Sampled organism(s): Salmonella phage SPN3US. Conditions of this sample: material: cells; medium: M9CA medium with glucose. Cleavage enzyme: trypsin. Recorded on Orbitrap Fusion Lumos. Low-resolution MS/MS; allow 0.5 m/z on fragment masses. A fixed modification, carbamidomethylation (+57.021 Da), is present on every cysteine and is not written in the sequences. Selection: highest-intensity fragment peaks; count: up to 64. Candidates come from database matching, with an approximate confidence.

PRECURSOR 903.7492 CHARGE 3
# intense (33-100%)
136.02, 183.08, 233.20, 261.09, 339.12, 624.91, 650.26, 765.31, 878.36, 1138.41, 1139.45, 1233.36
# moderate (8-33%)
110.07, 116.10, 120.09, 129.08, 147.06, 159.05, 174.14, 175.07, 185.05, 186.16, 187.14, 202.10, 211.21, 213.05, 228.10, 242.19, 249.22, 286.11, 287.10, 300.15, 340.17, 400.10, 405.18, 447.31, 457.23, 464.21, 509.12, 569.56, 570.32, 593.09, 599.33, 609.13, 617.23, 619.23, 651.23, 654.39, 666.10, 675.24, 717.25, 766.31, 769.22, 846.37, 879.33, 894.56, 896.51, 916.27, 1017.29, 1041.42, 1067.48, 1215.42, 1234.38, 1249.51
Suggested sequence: NSDTVHDFTTDPIQPYIDGEW[Dioxidation]VK (prob. 90%)
PTMs: dioxidation on W21 | Chemical formula: C120H173N29O43 | Precursor mass error: +0.6 ppm | Matched intensity: 52%
Assigned peaks: 1138.41 y9 | 1139.45 y9 M+1 | 765.31 y6 | 650.26 y5 | 1233.36 b11 | 136.02 Y immonium | 878.36 y7 | 769.22 b7 | 1234.38 b11 M+1 | 185.05 b2-NH3 | 129.08 y1-H2O | 1041.42 y8 | 916.27 b8 | 651.23 y5 M+1 | 766.31 y6 M+1 | 879.33 y7 M+1 | 617.23 b11++ | 666.10 b12++ | 202.10 b2 | 464.21 y3 | 110.07 H immonium | 400.10 b4-H2O | 147.06 y1 | 120.09 F immonium | 1017.29 b9 | 1249.51 y10-NH3 | 593.09 y4 | 509.12 b9++ | 228.10 y2-H2O | 1215.42 b11-H2O